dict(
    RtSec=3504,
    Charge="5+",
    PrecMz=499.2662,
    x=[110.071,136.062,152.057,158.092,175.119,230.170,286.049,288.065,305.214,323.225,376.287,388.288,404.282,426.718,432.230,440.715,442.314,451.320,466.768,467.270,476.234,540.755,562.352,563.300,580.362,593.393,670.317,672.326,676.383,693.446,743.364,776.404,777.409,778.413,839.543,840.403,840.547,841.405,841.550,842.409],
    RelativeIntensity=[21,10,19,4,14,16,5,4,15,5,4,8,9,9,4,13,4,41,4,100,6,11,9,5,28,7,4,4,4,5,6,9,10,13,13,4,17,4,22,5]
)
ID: (+304.21)-HDDAHAEMPDDAK(+304.21)K(+304.21)
Posterior probability: 0.99
Modified residues: a TMTpro tag on the N-terminus, a TMTpro tag on K13 and a TMTpro tag on K14 | Error: -0.0 ppm | Matched intensity: 25% | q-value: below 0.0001 | Protein: Nucleosome assembly protein 1-like 5 (NAP1L5, Q96NT1) | Protein positions: 169-182
Peak annotations: 110.071: immonium H, 305.214: cleaved tag, 440.715: b5++, 442.314: y2++, 451.320: y1, 476.234: b6++, 540.755: b7++, 672.326: b3, 743.364: b4

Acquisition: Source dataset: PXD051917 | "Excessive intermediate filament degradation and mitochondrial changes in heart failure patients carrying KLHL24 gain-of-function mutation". The sample analysed here came from Homo sapiens. Digestion enzyme: trypsin. Acquired on Orbitrap Exploris 480 with HCD.